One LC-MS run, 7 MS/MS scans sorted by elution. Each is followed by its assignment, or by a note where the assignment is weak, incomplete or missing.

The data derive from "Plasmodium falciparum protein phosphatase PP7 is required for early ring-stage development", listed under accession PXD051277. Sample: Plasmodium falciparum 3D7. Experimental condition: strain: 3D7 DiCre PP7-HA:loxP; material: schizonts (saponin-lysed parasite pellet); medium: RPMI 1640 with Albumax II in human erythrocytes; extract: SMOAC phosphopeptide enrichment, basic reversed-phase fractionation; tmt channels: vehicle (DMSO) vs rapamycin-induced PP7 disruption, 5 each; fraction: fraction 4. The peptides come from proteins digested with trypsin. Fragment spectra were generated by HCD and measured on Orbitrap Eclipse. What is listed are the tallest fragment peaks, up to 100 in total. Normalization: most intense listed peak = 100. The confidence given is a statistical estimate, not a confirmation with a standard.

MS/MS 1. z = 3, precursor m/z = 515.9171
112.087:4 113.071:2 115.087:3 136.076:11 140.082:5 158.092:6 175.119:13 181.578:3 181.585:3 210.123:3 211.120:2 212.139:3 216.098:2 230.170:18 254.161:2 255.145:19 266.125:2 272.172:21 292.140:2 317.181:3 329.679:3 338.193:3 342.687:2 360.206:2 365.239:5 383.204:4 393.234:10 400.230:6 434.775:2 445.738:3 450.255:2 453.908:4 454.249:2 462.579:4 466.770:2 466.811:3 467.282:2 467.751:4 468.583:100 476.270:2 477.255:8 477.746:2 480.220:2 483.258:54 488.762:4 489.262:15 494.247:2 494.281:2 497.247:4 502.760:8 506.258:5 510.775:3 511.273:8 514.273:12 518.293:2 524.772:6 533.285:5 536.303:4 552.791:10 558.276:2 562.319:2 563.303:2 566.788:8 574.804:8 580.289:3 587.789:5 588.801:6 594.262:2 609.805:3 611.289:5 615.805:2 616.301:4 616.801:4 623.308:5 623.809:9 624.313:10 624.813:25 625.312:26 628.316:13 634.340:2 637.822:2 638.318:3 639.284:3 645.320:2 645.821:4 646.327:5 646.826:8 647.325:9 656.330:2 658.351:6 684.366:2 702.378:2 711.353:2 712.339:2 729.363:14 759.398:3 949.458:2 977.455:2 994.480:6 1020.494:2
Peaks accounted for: y1 +R = 175.119, y2 +P = 272.172, y3 +Q = 400.230, y4 +N = 514.273, y5 +N = 628.316, y6 +T = 729.363, b1 +[TMT6plex]-Y = 393.234, b2 +T = 494.281, y1-NH3 = 158.092, y2-H2O = 254.161, y2-NH3 = 255.145, y3-NH3 = 383.204, y4-NH3 = 497.247, y5-NH3 = 611.289, y6-H2O = 711.353, y6-NH3 = 712.339, y8-H3PO4++ = 477.746, b2-H2O = 476.270, b3-H3PO4 = 563.303, b4-H3PO4++ = 360.206, b6-H3PO4++ = 467.751, b7-H3PO4++ = 524.772, b8-H3PO4++ = 588.801, a1 = 365.239, precursor-H3PO4+++ = 483.258, imm R-NH3 = 112.087, imm Y = 136.076, intact tag = 230.170
Proposed peptides:
* [TMT6plex]-YTS[Phospho]RTNNQPR (prob. 95%)

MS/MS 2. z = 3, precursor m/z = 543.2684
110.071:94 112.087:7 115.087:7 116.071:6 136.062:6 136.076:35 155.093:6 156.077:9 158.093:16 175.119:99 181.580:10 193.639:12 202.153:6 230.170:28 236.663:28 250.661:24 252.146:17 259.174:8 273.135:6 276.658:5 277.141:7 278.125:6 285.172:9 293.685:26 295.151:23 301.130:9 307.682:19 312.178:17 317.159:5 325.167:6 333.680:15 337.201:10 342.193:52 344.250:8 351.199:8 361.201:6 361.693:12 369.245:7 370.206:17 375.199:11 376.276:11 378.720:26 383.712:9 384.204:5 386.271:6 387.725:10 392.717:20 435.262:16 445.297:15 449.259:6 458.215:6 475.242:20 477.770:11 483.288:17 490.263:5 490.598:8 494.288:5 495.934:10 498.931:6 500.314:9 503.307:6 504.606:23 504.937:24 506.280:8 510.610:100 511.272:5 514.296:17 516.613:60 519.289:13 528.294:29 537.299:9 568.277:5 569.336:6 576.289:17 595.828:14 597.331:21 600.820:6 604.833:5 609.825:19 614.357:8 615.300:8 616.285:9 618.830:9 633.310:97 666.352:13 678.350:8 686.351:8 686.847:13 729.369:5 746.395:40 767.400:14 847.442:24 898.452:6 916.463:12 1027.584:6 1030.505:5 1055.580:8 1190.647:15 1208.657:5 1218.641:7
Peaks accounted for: y1 +R = 175.119, y2 +H = 312.178, y3 +Y = 475.242, y4 +T = 576.289, y5 +G = 633.310, y5++ = 317.159, y6 +L = 746.395, y7 +T = 847.442, b1 +[TMT6plex]-R = 386.271, b1++ = 193.639, b2 +N = 500.314, b2++ = 250.661, b3 +N = 614.357, b3++ = 307.682, y1-NH3 = 158.093, y2-NH3 = 295.151, y3-NH3 = 458.215, y5-H2O = 615.300, y5-NH3 = 616.285, y6-NH3 = 729.369, y8-H3PO4 = 916.463, y9-H3PO4 = 1030.505, b2-NH3 = 483.288, b3-NH3 = 597.331, b4-H3PO4++ = 342.193, b5-H3PO4++ = 392.717, b6-H3PO4++ = 449.259, b7-H3PO4++ = 477.770, b8-H3PO4 = 1055.580, b8-H3PO4++ = 528.294, b8-H2O++ = 568.277, b9-H3PO4 = 1218.641, b9-H3PO4++ = 609.825, b10-H3PO4++ = 678.350, precursor-H3PO4+++ = 510.610, int YH-CO = 273.135, int YH = 301.130, imm H = 110.071, imm R-NH3 = 112.087, imm Y = 136.076, intact tag = 230.170
Proposed peptides:
* [TMT6plex]-RNNS[Phospho]TLGTYHR (prob. 98%)

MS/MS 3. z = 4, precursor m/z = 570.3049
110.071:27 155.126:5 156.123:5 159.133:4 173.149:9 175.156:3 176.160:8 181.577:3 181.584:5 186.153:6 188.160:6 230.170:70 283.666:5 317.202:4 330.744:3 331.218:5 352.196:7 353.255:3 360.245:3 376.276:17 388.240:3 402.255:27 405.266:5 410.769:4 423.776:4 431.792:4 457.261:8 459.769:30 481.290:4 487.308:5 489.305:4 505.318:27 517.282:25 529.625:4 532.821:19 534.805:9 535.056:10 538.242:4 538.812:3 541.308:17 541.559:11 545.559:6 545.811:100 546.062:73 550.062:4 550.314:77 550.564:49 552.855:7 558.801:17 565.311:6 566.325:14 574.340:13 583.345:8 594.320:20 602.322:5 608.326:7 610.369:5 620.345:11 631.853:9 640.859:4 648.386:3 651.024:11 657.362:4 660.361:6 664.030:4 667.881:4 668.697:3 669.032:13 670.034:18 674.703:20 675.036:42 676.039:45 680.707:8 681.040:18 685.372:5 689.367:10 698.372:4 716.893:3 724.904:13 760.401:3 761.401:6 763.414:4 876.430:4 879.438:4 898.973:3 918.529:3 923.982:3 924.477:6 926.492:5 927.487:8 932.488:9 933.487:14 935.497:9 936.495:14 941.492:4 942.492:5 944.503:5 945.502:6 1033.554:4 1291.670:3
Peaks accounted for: y1 +K[TMT6plex] = 376.276, y2 +E = 505.318, y3 +D = 620.345, y4++ +K[TMT6plex] = 489.305, y5++ +S = 532.821, b1 +[TMT6plex]-T = 331.218, b3++ +K[TMT6plex]D = 402.255, b4 +D = 918.529, b4++ = 459.769, b5 +D = 1033.554, b5++ = 517.282, y2-H2O = 487.308, y6-H3PO4++ = 574.340, y7-H3PO4++ = 631.853, y8-H3PO4++ = 689.367, b6-H3PO4++ = 558.801, b7-H3PO4++ = 602.322, precursor-H3PO4++++ = 545.811, intact tag = 230.170, precursor-H3PO4++++ isotope = 546.062
Proposed peptides:
* [TMT6plex]-TK[TMT6plex]DDDT[Phospho]SK[TMT6plex]DEK[TMT6plex] (prob. 98%)

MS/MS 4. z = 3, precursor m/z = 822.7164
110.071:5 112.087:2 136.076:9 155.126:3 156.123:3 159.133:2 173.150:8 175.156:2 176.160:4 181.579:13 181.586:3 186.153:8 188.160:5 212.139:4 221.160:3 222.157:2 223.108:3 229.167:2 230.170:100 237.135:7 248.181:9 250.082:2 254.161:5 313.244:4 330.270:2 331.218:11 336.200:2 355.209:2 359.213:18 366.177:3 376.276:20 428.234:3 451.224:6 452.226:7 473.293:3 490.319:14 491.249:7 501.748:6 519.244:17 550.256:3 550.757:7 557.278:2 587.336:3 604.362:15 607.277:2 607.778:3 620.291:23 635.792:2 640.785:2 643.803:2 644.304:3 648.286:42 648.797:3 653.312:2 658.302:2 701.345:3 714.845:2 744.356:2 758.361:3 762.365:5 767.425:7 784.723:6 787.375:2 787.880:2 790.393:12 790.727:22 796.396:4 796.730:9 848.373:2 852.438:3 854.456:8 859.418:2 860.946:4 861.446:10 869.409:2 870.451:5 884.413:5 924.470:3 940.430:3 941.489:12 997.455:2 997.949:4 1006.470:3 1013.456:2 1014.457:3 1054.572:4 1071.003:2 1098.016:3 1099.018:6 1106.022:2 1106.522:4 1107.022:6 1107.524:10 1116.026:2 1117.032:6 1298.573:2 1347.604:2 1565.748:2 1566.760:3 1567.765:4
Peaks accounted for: y1 +K[TMT6plex] = 376.276, y2 +N = 490.319, y3 +N = 604.362, y4 +Y = 767.425, y5 +S = 854.456, y6 +S = 941.489, y7 +L = 1054.572, b1 +[TMT6plex]-E = 359.213, b2 +C[Carbamidomethyl] = 519.244, b3 +E = 648.286, b5++ +PR = 451.224, y2-NH3 = 473.293, y3-NH3 = 587.336, y6-NH3 = 924.470, y13-H3PO4++ = 860.946, b5-NH3 = 884.413, b6-NH3 = 1013.456, b7-H3PO4++ = 550.256, b8-H3PO4++ = 607.277, a1 = 331.218, a2 = 491.249, a3 = 620.291, imm R-NH3 = 112.087, imm Y = 136.076, intact tag = 230.170, b8-H3PO4++ isotope = 607.778
Proposed peptides:
* [TMT6plex]-EC[Carbamidomethyl]EPRES[Phospho]NTLSSYNNK[TMT6plex] (prob. 99%)

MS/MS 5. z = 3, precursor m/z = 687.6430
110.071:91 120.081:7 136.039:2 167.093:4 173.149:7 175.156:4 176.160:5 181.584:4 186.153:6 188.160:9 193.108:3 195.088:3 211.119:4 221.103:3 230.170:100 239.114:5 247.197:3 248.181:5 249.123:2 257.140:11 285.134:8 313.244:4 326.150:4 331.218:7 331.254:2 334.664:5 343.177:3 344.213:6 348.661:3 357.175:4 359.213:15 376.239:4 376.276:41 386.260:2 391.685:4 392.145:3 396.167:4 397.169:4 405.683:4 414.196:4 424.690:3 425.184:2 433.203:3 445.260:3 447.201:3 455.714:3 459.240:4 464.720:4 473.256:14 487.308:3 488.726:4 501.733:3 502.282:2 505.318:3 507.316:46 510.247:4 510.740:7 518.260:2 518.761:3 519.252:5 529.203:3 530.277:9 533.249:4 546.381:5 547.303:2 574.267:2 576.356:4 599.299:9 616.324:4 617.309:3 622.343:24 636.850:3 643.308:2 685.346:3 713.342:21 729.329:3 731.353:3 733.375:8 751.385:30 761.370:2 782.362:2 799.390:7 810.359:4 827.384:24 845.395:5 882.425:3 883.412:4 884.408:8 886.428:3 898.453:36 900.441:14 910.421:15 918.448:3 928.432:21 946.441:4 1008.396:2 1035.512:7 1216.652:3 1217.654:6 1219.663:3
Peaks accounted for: y1 +K[TMT6plex] = 376.276, y2 +M = 507.316, y3 +D = 622.343, y4 +E = 751.385, y5 +F = 898.453, y6 +H = 1035.512, y6++ = 518.260, b1 +[TMT6plex]-E = 359.213, b2 +N = 473.256, b3 +G = 530.277, y4-H2O = 733.375, b4-H3PO4 = 599.299, b5-H3PO4 = 713.342, b6-H3PO4 = 827.384, b7-H3PO4 = 928.432, b7-H2O = 1008.396, b8-H3PO4++ = 533.249, a1 = 331.218, a2 = 445.260, a3 = 502.282, int TH-CO = 211.119, int TH-H2O = 221.103, int TH = 239.114, int HF-CO = 257.140, int HF = 285.134, int FED = 392.145, int HFED = 529.203, imm H = 110.071, imm F = 120.081, intact tag = 230.170, y6++ isotope = 518.761
Proposed peptides:
* [TMT6plex]-ENGS[Phospho]NNTHFEDMK[TMT6plex] (prob. 75%)
* [TMT6plex]-ENGSNNT[Phospho]HFEDMK[TMT6plex] (prob. 25%)

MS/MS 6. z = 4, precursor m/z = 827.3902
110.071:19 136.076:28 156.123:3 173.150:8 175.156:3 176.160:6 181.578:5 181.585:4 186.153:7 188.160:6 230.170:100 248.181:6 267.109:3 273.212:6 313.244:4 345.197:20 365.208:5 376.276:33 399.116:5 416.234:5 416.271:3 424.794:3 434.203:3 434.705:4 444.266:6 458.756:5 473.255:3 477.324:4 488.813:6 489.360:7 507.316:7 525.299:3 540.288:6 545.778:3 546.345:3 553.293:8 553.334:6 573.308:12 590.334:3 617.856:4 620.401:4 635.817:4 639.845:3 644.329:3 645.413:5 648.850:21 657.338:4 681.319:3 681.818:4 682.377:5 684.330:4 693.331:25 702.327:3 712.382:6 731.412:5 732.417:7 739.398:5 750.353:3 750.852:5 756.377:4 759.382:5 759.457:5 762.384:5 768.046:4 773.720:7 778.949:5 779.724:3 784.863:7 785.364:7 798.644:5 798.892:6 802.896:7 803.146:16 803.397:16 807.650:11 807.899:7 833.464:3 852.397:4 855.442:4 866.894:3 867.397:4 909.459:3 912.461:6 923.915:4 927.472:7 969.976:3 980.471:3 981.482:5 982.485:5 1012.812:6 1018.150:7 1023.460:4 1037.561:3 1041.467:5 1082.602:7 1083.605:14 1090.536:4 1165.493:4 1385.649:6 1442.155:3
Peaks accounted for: y1 +K[TMT6plex] = 376.276, y4++ +ENK[TMT6plex] = 488.813, y5++ +E = 553.334, y6++ +E = 617.856, y7++ +E = 682.377, y8++ +N = 739.398, b1 +[TMT6plex]-D = 345.197, b2 +V = 444.266, b3 +E = 573.308, b4++ +R = 365.208, b8++ = 635.817, b9 +D = 1385.649, b9++ = 693.331, b10++ +N = 750.353, y10-H3PO4++ = 855.442, y11-H3PO4++ = 912.461, y12-H3PO4++ = 969.976, b4-NH3 = 712.382, b6-NH3 = 927.472, b7-NH3 = 1090.536, b9-H2O++ = 684.330, b11-H3PO4++ = 784.863, a2 = 416.271, precursor-H3PO4++++ = 802.896, imm Y = 136.076, intact tag = 230.170, b10++ isotope = 750.852, b11-H3PO4++ isotope = 785.364, precursor-H3PO4++++ isotope = 803.146, precursor-H3PO4++++ 2nd isotope = 803.397
Proposed peptides:
* [TMT6plex]-DVERNTYYDNS[Phospho]YNEEEENK[TMT6plex]K[TMT6plex] (prob. 99%)

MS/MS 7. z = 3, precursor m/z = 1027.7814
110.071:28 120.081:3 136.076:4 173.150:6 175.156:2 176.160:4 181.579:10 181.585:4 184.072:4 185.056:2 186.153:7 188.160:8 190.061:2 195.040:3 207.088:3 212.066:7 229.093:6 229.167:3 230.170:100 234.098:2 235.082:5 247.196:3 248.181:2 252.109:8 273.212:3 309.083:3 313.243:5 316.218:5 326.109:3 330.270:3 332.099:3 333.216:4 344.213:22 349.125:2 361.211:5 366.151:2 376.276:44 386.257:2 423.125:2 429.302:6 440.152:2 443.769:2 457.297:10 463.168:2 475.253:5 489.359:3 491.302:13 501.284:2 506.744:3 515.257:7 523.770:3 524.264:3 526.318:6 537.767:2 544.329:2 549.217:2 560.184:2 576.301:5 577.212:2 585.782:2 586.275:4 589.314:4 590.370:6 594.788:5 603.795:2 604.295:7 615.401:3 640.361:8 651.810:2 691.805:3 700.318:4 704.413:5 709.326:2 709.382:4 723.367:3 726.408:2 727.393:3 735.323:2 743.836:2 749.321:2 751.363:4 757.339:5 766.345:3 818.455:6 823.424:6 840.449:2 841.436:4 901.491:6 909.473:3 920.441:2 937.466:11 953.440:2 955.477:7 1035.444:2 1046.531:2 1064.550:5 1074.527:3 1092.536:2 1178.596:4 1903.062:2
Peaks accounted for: y1 +K[TMT6plex] = 376.276, y2 +D = 491.302, y3 +V = 590.370, y4 +N = 704.413, y5 +N = 818.455, b1 +[TMT6plex]-N = 344.213, b2 +L = 457.297, b3 +S = 544.329, y6-CH4SO = 901.491, y9-H2O++ = 709.326, y10-H2O++ = 766.345, b3-H2O = 526.318, b4-H2O = 640.361, b5-H3PO4 = 727.393, b6-H3PO4 = 841.436, b7-H3PO4 = 955.477, b7-H2O = 1035.444, b8-H3PO4 = 1092.536, b9-H3PO4++ = 603.795, a1 = 316.218, a2 = 429.302, int NNH = 366.151, imm H = 110.071, imm Y = 136.076, intact tag = 230.170
Proposed peptides:
* [TMT6plex]-NLSNS[Phospho]NNHNNNNINY[Phospho]M[Oxidation]NNVDK[TMT6plex] (prob. 75%)
* [TMT6plex]-NLS[Phospho]NSNNHNNNNINY[Phospho]M[Oxidation]NNVDK[TMT6plex] (prob. 25%)